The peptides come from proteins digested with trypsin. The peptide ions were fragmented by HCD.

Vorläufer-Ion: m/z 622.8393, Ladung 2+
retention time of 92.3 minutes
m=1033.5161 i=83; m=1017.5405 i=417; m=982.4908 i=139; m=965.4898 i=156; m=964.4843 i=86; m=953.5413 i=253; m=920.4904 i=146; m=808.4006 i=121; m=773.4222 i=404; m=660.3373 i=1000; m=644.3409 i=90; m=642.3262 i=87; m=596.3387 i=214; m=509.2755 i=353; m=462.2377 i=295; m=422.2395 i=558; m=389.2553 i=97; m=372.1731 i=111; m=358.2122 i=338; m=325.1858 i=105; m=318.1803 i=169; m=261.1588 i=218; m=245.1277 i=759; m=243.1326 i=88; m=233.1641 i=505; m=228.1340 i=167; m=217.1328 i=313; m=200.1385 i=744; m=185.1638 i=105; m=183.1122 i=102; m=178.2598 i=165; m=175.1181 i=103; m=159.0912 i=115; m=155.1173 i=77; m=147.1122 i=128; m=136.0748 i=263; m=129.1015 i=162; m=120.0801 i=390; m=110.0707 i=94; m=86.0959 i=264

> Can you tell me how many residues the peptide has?
Peptide length = 11 residues.

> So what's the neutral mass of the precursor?
It comes to 1243.664 Da, via (m/z − 1.00728) × 2.

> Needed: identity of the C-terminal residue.
K, that is, lysine.

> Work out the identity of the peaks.
147.1122 -> y1+ | 462.2377 -> y4+ | 660.3373 -> y6+ | 773.4222 -> y7+ | 920.4904 -> y8+ | 1017.5405 -> y9+ | 509.2755 -> y9++ | 228.1340 -> b2+ | 325.1858 -> b3+ | 129.1015 -> y1-H2O+ | 596.3387 -> y6-CH4SO+ | 642.3262 -> y6-H2O+ | 953.5413 -> y9-CH4SO+ | 200.1385 -> a2+ | 217.1328 -> int(PF-CO) | 233.1641 -> int(FL-CO) | 245.1277 -> int(PF) | 261.1588 -> int(FL) | 358.2122 -> int(LPF) | 86.0959 -> immonium L/I | 120.0801 -> immonium F

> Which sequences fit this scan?
NLPFLPTPM(ox)AK (0.99)

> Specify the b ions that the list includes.
b2 and b3.